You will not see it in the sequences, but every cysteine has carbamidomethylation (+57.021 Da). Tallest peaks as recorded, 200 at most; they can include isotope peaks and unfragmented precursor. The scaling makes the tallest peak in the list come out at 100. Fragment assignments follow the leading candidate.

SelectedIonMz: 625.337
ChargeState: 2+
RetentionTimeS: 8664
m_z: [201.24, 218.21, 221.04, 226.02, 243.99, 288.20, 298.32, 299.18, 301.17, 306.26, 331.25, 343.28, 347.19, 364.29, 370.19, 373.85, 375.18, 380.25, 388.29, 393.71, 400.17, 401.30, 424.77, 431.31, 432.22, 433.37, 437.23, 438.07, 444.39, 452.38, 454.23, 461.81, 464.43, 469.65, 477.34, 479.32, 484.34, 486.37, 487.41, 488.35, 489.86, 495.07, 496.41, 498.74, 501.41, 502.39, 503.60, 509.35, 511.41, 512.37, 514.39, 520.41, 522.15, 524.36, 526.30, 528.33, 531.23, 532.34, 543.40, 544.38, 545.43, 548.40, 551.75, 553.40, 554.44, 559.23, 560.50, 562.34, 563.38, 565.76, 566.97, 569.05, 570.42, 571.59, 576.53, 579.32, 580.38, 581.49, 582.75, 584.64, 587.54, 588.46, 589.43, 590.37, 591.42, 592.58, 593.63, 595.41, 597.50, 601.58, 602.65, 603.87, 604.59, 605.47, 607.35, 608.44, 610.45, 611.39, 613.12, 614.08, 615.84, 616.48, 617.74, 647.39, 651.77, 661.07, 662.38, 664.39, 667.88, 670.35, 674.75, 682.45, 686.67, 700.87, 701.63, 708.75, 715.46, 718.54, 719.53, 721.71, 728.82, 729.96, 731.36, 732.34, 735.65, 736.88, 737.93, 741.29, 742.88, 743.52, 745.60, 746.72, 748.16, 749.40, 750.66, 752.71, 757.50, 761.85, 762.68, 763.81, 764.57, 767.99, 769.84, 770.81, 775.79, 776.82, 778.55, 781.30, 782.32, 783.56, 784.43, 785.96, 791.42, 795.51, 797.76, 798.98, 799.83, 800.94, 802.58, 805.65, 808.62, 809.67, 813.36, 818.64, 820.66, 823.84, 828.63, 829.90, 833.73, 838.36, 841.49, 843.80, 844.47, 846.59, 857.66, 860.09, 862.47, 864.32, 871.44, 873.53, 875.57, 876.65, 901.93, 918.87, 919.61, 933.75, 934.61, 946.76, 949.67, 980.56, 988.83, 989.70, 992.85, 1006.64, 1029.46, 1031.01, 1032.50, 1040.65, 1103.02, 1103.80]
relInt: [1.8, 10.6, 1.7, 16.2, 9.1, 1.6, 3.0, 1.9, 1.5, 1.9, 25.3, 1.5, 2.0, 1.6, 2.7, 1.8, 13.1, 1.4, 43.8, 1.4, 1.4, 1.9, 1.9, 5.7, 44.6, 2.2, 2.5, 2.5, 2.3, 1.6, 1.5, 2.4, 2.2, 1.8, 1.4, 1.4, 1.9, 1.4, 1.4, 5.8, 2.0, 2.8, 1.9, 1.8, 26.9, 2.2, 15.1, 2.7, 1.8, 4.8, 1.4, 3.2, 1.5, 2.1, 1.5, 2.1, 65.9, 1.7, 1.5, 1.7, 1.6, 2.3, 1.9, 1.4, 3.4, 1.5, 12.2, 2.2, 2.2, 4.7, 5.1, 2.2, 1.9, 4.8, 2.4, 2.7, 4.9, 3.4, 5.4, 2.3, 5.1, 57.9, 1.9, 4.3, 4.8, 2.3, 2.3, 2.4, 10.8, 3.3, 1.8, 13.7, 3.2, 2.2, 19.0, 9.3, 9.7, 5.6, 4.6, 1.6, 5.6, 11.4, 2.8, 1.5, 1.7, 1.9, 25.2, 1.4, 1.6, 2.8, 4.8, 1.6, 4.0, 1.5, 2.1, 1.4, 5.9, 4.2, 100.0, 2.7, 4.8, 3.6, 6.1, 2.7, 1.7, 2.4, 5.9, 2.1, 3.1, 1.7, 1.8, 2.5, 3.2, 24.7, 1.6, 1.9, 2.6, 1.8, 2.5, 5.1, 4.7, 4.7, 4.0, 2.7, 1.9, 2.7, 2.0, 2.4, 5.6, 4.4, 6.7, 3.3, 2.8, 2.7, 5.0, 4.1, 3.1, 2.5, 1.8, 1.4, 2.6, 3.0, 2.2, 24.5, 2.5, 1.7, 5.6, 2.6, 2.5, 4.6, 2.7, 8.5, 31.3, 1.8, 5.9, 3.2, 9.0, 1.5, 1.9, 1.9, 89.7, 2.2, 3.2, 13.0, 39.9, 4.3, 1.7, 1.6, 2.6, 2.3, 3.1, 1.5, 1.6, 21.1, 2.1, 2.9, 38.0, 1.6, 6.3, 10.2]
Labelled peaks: y2 at 218.21 | y3 at 331.25 | y4 at 388.29 | y5 at 501.41 | y6 at 588.46 | y7 at 719.53 | y8 at 818.64 | y9 at 875.57 | y10 at 1006.64 | y11++ at 560.50 | b3 at 375.18 | b4 at 432.22 | b5 at 531.23 | b6 at 662.38 | b7 at 749.40 | b8 at 862.47 | b9 at 919.61 | b10 at 1032.50 | b7-H2O at 731.36 | b8-H2O at 844.47 | parent-H2O++ at 616.48 | b4 isotope at 433.37 | y5 isotope at 502.39 | b5 isotope at 532.34 | y6 isotope at 589.43 | b7-H2O isotope at 732.34 | y9 isotope at 876.65
Likeliest peptide: [Carbamyl]-SIMGVMSLGIAK
Match confidence: 90%
Mods: carbamylation on the N-terminus
Theoretical neutral mass: 1248.6570 Da
Backbone bonds with an ion: 10 of 11
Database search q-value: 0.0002
Protein match: Phosphocarrier protein HPr (ptsH, P08877)
Location: 46-57
Neutral mass: 1248.659 Da
Residues whose order the peaks leave open: A11-K12

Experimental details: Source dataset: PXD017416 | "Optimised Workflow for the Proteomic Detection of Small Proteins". The sample was prepared from Bacillus subtilis subsp. subtilis str. 168. Peptides were generated by digestion with trypsin. Fragmentation = CID. Expect fragment mass errors of up to 0.5 m/z.